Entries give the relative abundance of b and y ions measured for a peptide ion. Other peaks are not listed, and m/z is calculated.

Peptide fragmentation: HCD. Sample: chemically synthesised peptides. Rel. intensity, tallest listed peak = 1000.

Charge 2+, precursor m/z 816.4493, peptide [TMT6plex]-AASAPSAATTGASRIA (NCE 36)
1331.691 <380> = y15
1260.654 <330> = y14
1186.627 <40> = b12
1173.622 <270> = y13
1115.589 <40> = b11
1102.585 <1000> = y12
1058.568 <120> = b10
1005.532 <80> = y11
957.520 <120> = b9
918.500 <100> = y10
856.473 <230> = b8
847.463 <110> = y9
785.435 <240> = b7
776.426 <130> = y8
771.925 <120> = b15²⁺
715.383 <510> = b14²⁺
714.398 <130> = b6
675.378 <100> = y7
574.331 <140> = y6
530.314 <940> = b4
459.276 <950> = b3
446.272 <50> = y4
372.244 <600> = b2
359.240 <40> = y3
301.207 <700> = b1
203.139 <50> = y2

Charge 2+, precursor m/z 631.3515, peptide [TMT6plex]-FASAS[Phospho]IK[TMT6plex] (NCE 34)
885.464 <20> = y6
656.358 <30> = y3
606.345 <270> = b4
535.308 <330> = b3
489.360 <640> = y2
448.276 <480> = b2
377.239 <790> = b1
376.276 <1000> = y1

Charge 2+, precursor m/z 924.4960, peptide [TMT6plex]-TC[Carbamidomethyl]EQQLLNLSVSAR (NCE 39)
1673.873 <80> = b13
1517.774 <90> = y13
1357.743 <70> = y12
1329.703 <50> = b9
1228.701 <180> = y11
1216.619 <200> = b8
1102.576 <210> = b7
1100.642 <160> = y10
989.492 <500> = b6
876.408 <1000> = b5
859.500 <300> = y8
748.350 <530> = b4
746.416 <300> = y7
632.373 <210> = y6
620.291 <620> = b3
519.289 <320> = y5
491.249 <430> = b2
432.257 <170> = y4
333.188 <310> = y3
331.218 <670> = b1
246.156 <170> = y2
175.119 <1000> = y1

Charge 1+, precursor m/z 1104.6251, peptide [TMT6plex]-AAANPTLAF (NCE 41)
868.509 <10> = b7
755.425 <120> = b6
654.377 <90> = b5
557.324 <770> = b4
443.282 <690> = b3
372.244 <1000> = b2
301.207 <700> = b1
237.123 <40> = y2
166.086 <30> = y1

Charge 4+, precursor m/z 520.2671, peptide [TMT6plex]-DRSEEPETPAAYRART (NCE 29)
745.865 <45> = y13²⁺
706.846 <91> = b11²⁺
681.344 <136> = y12²⁺
671.328 <136> = b10²⁺
616.823 <1000> = y11²⁺
587.283 <545> = b8²⁺
578.624 <91> = y15³⁺
577.955 <45> = b13³⁺
568.296 <45> = y10²⁺
536.759 <409> = b7²⁺
503.775 <318> = y9²⁺
453.251 <136> = y8²⁺
423.711 <727> = b5²⁺
411.551 <227> = y11³⁺
359.190 <273> = b4²⁺
345.197 <91> = b1
251.153 <91> = b2²⁺